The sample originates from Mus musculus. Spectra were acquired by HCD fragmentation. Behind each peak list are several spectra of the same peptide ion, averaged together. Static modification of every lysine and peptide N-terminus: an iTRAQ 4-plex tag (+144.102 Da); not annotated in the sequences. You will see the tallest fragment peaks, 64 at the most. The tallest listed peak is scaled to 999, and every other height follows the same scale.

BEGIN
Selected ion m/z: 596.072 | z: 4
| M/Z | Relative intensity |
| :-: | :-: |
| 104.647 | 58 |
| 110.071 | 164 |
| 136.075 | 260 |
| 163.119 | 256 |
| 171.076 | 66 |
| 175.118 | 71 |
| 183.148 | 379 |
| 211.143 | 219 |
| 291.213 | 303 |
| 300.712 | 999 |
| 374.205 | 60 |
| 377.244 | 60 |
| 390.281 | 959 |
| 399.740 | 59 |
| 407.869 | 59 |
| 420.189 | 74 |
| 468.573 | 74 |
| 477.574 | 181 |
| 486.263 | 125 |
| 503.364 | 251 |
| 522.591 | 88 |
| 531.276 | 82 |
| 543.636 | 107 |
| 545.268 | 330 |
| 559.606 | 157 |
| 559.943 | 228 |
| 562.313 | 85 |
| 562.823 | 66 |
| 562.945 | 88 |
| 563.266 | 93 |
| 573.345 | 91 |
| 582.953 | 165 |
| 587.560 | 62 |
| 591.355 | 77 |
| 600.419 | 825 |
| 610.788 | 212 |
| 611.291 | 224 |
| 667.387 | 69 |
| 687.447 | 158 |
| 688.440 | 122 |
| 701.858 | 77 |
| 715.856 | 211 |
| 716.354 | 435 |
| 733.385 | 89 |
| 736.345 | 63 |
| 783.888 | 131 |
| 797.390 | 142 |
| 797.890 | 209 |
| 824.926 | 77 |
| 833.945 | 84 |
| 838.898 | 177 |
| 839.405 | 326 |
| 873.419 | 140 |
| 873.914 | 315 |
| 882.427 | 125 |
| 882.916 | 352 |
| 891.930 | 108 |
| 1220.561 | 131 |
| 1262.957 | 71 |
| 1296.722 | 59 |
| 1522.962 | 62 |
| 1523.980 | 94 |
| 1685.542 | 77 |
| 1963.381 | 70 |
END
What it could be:
#1 RSS[Phospho]QGVLHMPLYTSPIVK | 55%
#2 RS[Phospho]SQGVLHMPLYTSPIVK | 45%
The site of the modification is ambiguous.
Species: Mus musculus
Interpreted peaks for the first candidate:
| m/z | ion |
|---|---|
| 291.213 | y1 |
| 390.281 | y2 |
| 503.364 | y3 |
| 600.419 | y4 |
| 300.712 | y4 2+ |
| 687.447 | y5 |
| 420.189 | b6 2+ |
| 545.268 | b8 2+ |
| 1220.561 | b9 |
| 610.788 | b9 2+ |
| 715.856 | b11 2+ |
| 477.574 | b11 3+ |
| 797.390 | b12 2+ |
| 838.898 | b13-H2O 2+ |
| 882.427 | b14-H2O 2+ |
| 882.916 | b14-NH3 2+ |
| 183.148 | internal PL-CO |
| 211.143 | internal PL |
| 374.205 | internal PLY |
| 110.071 | imm(H) |
| 136.075 | imm(Y) |
| 611.291 | b9 2+ isotope |
| 688.440 | y5 isotope |
| 797.890 | b12 2+ isotope |
| 839.405 | b13-H2O 2+ isotope |